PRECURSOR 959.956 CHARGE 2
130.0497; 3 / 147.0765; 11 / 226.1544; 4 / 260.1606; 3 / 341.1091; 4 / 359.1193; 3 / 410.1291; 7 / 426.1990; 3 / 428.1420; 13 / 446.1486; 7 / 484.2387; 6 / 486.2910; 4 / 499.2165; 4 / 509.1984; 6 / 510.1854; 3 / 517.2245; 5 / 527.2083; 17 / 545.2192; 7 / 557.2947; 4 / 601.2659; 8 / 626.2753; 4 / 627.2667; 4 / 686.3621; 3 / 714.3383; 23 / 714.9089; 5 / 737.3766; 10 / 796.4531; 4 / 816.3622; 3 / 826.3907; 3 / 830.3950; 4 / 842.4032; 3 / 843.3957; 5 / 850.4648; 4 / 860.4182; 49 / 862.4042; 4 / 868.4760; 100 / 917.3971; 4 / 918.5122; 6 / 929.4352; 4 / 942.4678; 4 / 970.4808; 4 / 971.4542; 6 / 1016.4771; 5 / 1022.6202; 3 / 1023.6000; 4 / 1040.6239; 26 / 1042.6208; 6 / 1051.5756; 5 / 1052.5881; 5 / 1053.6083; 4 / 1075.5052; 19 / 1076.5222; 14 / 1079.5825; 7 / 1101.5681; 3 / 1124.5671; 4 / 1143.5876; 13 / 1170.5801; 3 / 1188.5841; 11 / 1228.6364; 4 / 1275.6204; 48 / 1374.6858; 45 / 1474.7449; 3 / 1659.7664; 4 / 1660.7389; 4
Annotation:
* 860.42 = y7
* 1275.62 = y11
* 1374.69 = y12
* 1075.51 = y9
* 527.21 = b5-H2O
* 428.14 = b4-H2O
* 1188.58 = y10
* 147.08 = y1
* 737.38 = y13(2+)
* 601.27 = int PKMDE
* 446.15 = b4
* 545.22 = b5
* 971.45 = y8-NH3
* 843.40 = y7-NH3
* 517.22 = a5
* 626.28 = b6-H2O
* 226.15 = int PK
* 1659.77 = b15
* 627.27 = b6-NH3
* 341.11 = b3-H2O
* 842.40 = y7-H2O
* 826.39 = b8-H2O
* 260.16 = y2
* 1170.58 = y10-H2O
* 359.12 = b3
* 130.05 = y1-NH3
Match: EDNSVVSLSQPKMDELQ
Posterior probability: 99%
Could also be: none close
Modifications: none; Elemental formula: C79H131N21O32S; Calculated mass: 1917.8990 Da; Matched intensity: 48%; Protein match: Transitional endoplasmic reticulum ATPase (VCP, P55072); Protein's organism: Homo sapiens; Observed mass: 1917.897 Da; Residues the ladder does not order: E1-N3, S9-Q10, P11-E15

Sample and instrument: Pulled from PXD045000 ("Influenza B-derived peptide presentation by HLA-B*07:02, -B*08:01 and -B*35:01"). The sample analysed here came from Homo sapiens. The sample: strain: C1R.B*07:02; material: B-lymphoblastoid cells; genotype: transfected with HLA-B*07:02; treatment: uninfected; extract: HLA class I peptides immunopurified with W6/32 antibody; fraction: pool 7. The peptides were measured without protease digestion. Measurements were performed with Q Exactive as the instrument.